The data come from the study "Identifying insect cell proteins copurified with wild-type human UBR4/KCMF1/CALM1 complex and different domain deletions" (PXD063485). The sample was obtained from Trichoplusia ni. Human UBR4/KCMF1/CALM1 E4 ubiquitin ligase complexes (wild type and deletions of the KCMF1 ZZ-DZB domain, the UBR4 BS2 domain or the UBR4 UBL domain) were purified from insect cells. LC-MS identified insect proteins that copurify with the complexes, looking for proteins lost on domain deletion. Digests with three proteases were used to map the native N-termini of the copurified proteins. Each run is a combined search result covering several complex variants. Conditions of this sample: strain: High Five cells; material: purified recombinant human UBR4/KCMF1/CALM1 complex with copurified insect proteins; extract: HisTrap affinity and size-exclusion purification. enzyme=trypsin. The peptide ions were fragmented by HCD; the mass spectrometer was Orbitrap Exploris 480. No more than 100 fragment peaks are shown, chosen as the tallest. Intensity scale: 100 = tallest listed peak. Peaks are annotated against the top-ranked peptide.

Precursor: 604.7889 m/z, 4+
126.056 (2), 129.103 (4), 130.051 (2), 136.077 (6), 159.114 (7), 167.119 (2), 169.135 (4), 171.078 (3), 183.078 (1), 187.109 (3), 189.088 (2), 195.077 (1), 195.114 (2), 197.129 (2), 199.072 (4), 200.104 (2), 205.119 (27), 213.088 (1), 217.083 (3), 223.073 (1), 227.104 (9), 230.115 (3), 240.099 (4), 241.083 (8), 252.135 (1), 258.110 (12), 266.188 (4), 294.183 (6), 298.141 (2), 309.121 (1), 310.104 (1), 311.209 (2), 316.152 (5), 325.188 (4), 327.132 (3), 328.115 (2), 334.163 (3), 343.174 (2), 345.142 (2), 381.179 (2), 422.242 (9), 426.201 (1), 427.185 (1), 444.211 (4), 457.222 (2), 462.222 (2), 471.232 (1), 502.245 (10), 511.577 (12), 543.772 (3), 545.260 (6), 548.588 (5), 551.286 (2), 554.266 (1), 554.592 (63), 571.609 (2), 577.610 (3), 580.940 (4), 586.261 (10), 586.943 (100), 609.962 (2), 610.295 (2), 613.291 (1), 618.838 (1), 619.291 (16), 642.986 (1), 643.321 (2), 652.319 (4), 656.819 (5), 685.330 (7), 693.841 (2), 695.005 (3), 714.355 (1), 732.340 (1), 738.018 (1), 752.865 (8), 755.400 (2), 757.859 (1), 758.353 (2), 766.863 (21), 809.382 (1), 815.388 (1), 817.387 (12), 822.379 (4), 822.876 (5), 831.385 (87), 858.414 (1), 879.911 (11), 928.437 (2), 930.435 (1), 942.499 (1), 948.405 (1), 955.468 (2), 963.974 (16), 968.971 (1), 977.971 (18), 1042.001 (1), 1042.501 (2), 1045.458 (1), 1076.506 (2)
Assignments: y2 (205.119), y3 (334.163), y4 (462.222), y7 (755.400), b3 (343.174), b5 (471.232), b6 (586.261), b7 (714.355), b9 (930.435), b10^2+ (543.772), b12^2+ (656.819), b13^2+ (685.330), b13^3+ (457.222), b14^2+ (766.863), b14^3+ (511.577), b15^2+ (831.385), b15^3+ (554.592), b16^2+ (879.911), b16^3+ (586.943), b17^2+ (928.437), b17^3+ (619.291), b18^2+ (977.971), b18^3+ (652.319), b19^2+ (1042.001), b19^3+ (695.005), b20^3+ (738.018), y2-H2O (187.109), y3-H2O (316.152), y4-H2O (444.211), b14-H2O^2+ (757.859), b14-NH3^2+ (758.353), b15-H2O^2+ (822.379), b15-NH3^2+ (822.876), b18-H2O^2+ (968.971), int PP-CO (167.119), int PV-CO (169.135), int SE-CO (189.088), int PP (195.114), int PV (197.129), int SE-H2O (199.072), int SE (217.083), int PE (227.104), int QE-CO (230.115), int QE-H2O (240.099), int QE (258.110), int PPV (294.183), int PVQ (325.188), int QES-H2O (327.132), int QES (345.142), int PPVQ (422.242), int PPVQE (551.286), imm. Y (136.077), b19^2+ M+1 (1042.501)
Leading candidate: RGEAGDKSERPEGYEPPVQESV (prob. 99%)
Elemental formula: C101H158N30O39 | Calculated mass: 2415.1302 Da | Cleavages seen: 15 of 21 | From protein: Small ribosomal subunit protein eS1 (LOC113498677, A0A7E5W2S7) | Location: 243-264 | Precursor neutral mass: 2415.126 Da | Residues the ladder does not order: R1-E3, A4-G5, S8-E9, P11-E12, S21-V22